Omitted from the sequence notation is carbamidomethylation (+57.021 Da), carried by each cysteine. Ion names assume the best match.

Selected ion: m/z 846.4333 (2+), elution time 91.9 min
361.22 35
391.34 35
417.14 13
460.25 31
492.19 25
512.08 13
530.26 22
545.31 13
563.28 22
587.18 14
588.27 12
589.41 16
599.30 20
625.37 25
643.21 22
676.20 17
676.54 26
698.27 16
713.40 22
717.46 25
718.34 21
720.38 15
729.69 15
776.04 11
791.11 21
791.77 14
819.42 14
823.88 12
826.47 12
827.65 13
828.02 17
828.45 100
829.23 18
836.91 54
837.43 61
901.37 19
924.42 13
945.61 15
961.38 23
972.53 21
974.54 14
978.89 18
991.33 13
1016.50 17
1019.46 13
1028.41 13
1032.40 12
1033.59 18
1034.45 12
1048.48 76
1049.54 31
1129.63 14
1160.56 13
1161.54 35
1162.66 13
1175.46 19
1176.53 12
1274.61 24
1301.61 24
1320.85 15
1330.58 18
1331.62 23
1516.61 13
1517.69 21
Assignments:
391.34	y3
492.19	y4
530.26	y10(2+)
545.31	y5-H2O
563.28	y5
676.54	y6
828.45	b7-H2O or y8-H2O
837.43	precursor-H2O(2+)
945.61	y9
1016.50	b9
1129.63	b10
1160.56	y11
1301.61	b12
1320.85	y12
Best candidate: EIECTNVGIIATPFK (near certain, 99%)
Molecular formula: C75H122N18O24S; Calculated mass: 1690.8600 Da; Intensity explained: 29%; Bonds covered: 8 of 14; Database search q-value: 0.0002; From protein: Uncharacterized protein (AB1Y20_015629, A0AB34JXP2); Residues: 187-201; Taxon: Prymnesium parvum; Order taken from the database: E1-E3, V7-I9, P13-K15

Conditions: The sample under study is from Prymnesium parvum. Experimental condition: strain: 12B1; material: lyophilized cell pellet; extract: tryptic peptides (urea/SDS lysate). Proteins were proteolysed with trypsin. Mass spectrometer Orbitrap Fusion, fragmentation CID. Low-resolution MS/MS; allow 0.5 m/z on fragment masses.